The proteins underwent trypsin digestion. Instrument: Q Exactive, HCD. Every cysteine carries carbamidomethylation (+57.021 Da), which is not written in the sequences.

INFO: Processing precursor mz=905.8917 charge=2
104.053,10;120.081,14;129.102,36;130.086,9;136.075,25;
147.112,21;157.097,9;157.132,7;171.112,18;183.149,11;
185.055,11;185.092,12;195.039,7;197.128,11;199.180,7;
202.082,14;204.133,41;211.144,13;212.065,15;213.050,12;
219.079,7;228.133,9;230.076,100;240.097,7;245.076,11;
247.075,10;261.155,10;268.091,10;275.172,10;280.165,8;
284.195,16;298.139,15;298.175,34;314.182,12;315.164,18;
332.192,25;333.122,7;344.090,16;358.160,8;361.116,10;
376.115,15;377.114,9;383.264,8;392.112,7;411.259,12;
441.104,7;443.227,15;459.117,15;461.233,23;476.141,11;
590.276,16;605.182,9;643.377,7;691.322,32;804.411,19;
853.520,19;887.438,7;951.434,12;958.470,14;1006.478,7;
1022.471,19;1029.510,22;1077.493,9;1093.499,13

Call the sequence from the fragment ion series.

Taking the precursor at m/z 905.8917 with its charge of 2+, we get a neutral mass of 1809.769 Da.

Reading from the C-terminal end, the y series starts at water plus a proton (19.018):
y1 147.112: +128.094 = K
y2 204.133: +57.021 = G
y3 332.192: +128.059 = Q
y4 461.233: +129.041 = E
y5 590.276: +129.043 = E
y6 691.322: +101.046 = T
y7 804.411: +113.089 = L/I
y8 951.434: +147.023 = M(+15.99)
y9 1022.471: +71.037 = A
y10 1093.499: +71.028 = A
Interval from the last y ion to the full peptide (MH+): 717.28 = an unread stretch

b ions in order from the N-terminus, measured from a proton (1.007):
b2 230.076: +229.069 = perhaps D + N (order unknown)
b3 361.116: +131.040 = M
b4 476.141: +115.025 = D
b5 605.182: +129.041 = E

b 605.182 plus y 1093.499 differs from the neutral mass plus two protons by 113.10 = L/I

What the steps support is <229.069>MDELAAM[Oxidation]LTEEQGK; they leave the rest open. L stands for leucine or isoleucine, which have the same mass.

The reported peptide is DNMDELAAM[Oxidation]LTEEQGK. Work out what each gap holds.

DN weighs 229.070, for the gap of 229.069.
Whole peptide: calculated 1809.776 Da, measured 1809.769.

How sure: secure
Fragment assignments: 104.053 [immonium M]; 129.102 [y1-H2O]; 130.086 [y1-NH3]; 147.112 [y1]; 202.082 [a2]; 204.133 [y2]; 212.065 [b2-H2O]; 213.050 [b2-NH3]; 219.079 [internal AM[Oxidation]]; 230.076 [b2]; 245.076 [internal DE]; 247.075 [internal MD]; 314.182 [y3-H2O]; 315.164 [y3-NH3]; 332.192 [y3]; 333.122 [a3]; 344.090 [b3-NH3]; 358.160 [internal DEL]; 361.116 [b3]; 376.115 [internal MDE]; 443.227 [y4-H2O]; 459.117 [b4-NH3]; 461.233 [y4]; 476.141 [b4]; 590.276 [y5]; 605.182 [b5]; 691.322 [y6]; 804.411 [y7]; 887.438 [y8-CH4SO]; 951.434 [y8]; 1022.471 [y9]; 1029.510 [y10-CH4SO]; 1093.499 [y10]